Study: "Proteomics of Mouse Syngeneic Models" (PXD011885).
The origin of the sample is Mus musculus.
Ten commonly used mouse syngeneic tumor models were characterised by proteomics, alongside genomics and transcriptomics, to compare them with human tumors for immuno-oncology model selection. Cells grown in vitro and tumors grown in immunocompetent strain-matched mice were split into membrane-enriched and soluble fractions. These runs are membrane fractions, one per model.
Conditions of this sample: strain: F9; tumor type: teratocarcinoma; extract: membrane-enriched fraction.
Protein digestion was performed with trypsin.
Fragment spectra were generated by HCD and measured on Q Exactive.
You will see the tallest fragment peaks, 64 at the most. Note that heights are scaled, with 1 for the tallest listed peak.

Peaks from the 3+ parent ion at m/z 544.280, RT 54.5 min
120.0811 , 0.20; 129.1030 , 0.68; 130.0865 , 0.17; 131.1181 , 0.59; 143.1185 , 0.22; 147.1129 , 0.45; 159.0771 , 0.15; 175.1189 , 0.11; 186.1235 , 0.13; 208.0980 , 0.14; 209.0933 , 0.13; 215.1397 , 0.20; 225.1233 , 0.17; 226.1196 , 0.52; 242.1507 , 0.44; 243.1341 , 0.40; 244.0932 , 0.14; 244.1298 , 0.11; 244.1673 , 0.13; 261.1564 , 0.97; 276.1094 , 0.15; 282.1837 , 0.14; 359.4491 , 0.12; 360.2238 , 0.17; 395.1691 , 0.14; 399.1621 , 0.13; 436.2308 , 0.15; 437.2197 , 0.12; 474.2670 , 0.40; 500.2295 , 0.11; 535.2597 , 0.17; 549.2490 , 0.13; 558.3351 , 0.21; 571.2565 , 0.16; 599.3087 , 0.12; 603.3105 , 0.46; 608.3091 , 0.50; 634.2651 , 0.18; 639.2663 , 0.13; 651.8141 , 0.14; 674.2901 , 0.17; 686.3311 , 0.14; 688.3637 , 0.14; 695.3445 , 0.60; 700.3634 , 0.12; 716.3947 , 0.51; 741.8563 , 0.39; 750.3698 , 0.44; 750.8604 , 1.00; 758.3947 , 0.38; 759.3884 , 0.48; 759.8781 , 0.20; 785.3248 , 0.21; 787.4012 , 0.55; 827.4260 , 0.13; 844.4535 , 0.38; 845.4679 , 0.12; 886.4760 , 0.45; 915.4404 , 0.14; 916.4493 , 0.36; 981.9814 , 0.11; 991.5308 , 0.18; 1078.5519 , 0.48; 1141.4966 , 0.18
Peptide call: IQSSHSFQLENVNK 0.99
Monoisotopic mass: 1629.8111 Da | Intensity explained: 56% | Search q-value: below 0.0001 | Organism: Mus musculus | Neutral mass: 1629.818 Da
Peak annotations:
120.0811 , 0.20 "F immonium"; 129.1030 , 0.68 "y(1)-H2O"; 130.0865 , 0.17 "y(1)-NH3"; 131.1181 , 0.59 "?"; 143.1185 , 0.22 "?"; 147.1129 , 0.45 "y(1)"; 159.0771 , 0.15 "?"; 175.1189 , 0.11 "?"; 186.1235 , 0.13 "?"; 208.0980 , 0.14 "?"; 209.0933 , 0.13 "?"; 215.1397 , 0.20 "LE-CO internal"; 225.1233 , 0.17 "b(2)-NH3"; 226.1196 , 0.52 "?"; 242.1507 , 0.44 "b(2)"; 243.1341 , 0.40 "LE internal"; 244.0932 , 0.14 "EN internal"; 244.1298 , 0.11 "y(2)-NH3"; 244.1673 , 0.13 "?"; 261.1564 , 0.97 "y(2)"; 276.1094 , 0.15 "?"; 282.1837 , 0.14 "?"; 359.4491 , 0.12 "?"; 360.2238 , 0.17 "y(3)"; 395.1691 , 0.14 "?"; 399.1621 , 0.13 "SSHS internal"; 436.2308 , 0.15 "?"; 437.2197 , 0.12 "?"; 474.2670 , 0.40 "y(4)"; 500.2295 , 0.11 "HSFQ internal"; 535.2597 , 0.17 "b(5)-H2O"; 549.2490 , 0.13 "?"; 558.3351 , 0.21 "?"; 571.2565 , 0.16 "?"; 599.3087 , 0.12 "y(10)-H2O++"; 603.3105 , 0.46 "y(5)"; 608.3091 , 0.50 "y(10)++"; 634.2651 , 0.18 "?"; 639.2663 , 0.13 "?"; 651.8141 , 0.14 "?"; 674.2901 , 0.17 "?"; 686.3311 , 0.14 "y(12)-H2O++"; 688.3637 , 0.14 "?"; 695.3445 , 0.60 "y(12)++"; 700.3634 , 0.12 "?"; 716.3947 , 0.51 "y(6)"; 741.8563 , 0.39 "?"; 750.3698 , 0.44 "y(13)-H2O++"; 750.8604 , 1.00 "y(13)-NH3++"; 758.3947 , 0.38 "?"; 759.3884 , 0.48 "?"; 759.8781 , 0.20 "?"; 785.3248 , 0.21 "?"; 787.4012 , 0.55 "?"; 827.4260 , 0.13 "y(7)-NH3"; 844.4535 , 0.38 "y(7)"; 845.4679 , 0.12 "?"; 886.4760 , 0.45 "?"; 915.4404 , 0.14 "b(8)"; 916.4493 , 0.36 "?"; 981.9814 , 0.11 "?"; 991.5308 , 0.18 "y(8)"; 1078.5519 , 0.48 "y(9)"; 1141.4966 , 0.18 "?"